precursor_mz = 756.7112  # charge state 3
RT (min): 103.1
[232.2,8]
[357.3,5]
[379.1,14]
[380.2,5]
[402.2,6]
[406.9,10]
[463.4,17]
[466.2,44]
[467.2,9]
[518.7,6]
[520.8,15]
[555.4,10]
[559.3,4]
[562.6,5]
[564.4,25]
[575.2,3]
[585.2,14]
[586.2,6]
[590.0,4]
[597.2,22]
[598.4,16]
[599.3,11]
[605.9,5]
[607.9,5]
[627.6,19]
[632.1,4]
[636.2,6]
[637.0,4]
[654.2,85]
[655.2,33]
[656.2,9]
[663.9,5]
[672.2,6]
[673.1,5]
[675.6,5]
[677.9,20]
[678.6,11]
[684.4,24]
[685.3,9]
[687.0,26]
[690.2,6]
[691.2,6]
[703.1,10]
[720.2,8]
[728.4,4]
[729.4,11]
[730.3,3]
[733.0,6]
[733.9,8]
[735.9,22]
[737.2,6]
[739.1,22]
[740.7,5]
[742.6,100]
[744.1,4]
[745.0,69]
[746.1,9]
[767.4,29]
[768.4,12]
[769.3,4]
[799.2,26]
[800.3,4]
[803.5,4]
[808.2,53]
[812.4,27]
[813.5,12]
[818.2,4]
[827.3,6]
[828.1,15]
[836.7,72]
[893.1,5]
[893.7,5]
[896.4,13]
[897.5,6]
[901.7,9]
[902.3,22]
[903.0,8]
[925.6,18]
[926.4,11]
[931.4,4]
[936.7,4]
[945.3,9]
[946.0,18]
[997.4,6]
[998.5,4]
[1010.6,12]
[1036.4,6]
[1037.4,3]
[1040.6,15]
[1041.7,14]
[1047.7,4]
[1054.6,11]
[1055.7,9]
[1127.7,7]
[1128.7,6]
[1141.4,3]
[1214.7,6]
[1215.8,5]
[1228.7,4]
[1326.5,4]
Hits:
* [TMT6plex]-GLGQVQLDSSGTEIGMSM[Oxidation]GR [high, 99%]
Modifications: a TMT 6/10/11-plex tag on the N-terminus and oxidation on M18
Calculated mass: 2267.1089 Da
Mass error: +1.3 ppm
Matched intensity: 59%
Backbone bonds with an ion: 15 of 19
Residues whose order the peaks leave open: G1-V5
Explained peaks: y2 232.2, y3 379.1, y4 466.2, y5 597.2, y6 654.2, y7 767.4, y8 896.4, y9 997.4, y10 1054.6, y11 1141.4, y13++ 672.2, b5 684.4, b6 812.4, b6++ 406.9, b7 925.6, b7++ 463.4, b8 1040.6, b9 1127.7, b10 1214.7, b10++ 607.9, b12++ 687.0, b14++ 808.2, b15++ 836.7, b17++ 945.3, b19++ 1047.7, y10-H2O 1036.4, y13-NH3 1326.5, b11-H2O++ 627.6, b12-H2O++ 677.9, b13-H2O++ 742.6, y3 isotope 380.2, y4 isotope 467.2, y6 isotope 655.2, b5 isotope 685.3, y7 isotope 768.4, b6 isotope 813.5, y8 isotope 897.5, b7 isotope 926.4, y9 isotope 998.5, y10 isotope 1055.7, b10 isotope 1215.8

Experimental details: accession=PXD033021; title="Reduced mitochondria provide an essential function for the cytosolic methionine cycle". Species of origin: Paratrimastix pyriformis. The digesting enzyme was trypsin. Tandem mass spectra were obtained on Orbitrap Fusion by means of CID fragmentation. MS2 resolution: low (0.5 m/z tolerance).